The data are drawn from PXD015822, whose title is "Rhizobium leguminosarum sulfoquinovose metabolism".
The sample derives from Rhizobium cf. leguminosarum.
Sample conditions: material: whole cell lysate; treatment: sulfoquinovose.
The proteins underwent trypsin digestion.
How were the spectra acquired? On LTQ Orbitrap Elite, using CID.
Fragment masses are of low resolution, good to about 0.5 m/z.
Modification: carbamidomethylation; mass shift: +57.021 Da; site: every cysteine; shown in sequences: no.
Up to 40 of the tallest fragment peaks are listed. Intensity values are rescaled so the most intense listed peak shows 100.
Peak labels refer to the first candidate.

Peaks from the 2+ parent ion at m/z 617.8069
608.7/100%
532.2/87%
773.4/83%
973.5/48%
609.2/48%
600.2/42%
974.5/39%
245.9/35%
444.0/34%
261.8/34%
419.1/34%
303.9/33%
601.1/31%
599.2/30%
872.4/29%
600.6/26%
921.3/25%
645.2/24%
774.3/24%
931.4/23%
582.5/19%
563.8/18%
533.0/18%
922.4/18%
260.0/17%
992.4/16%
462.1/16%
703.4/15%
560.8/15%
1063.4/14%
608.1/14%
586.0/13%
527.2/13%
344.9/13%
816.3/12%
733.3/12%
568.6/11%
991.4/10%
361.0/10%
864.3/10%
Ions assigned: 303.9 = y2, 419.1 = y3, 532.2 = y4, 645.2 = y5, 773.4 = y6, 872.4 = y7, 973.5 = y8, 560.8 = y9 2+, 462.1 = b4, 703.4 = b6, 816.3 = b7, 931.4 = b8, 608.7 = parent-H2O 2+, 774.3 = y6 13C
What it could be:
1. NM(ox)TVQILDER | secure, 99%
Modified residues: oxidation on M2; Chemical formula: C50H87N15O19S; Calculated mass: 1233.6023 Da; Matched intensity: 49%; Backbone bonds with an ion: 8 of 9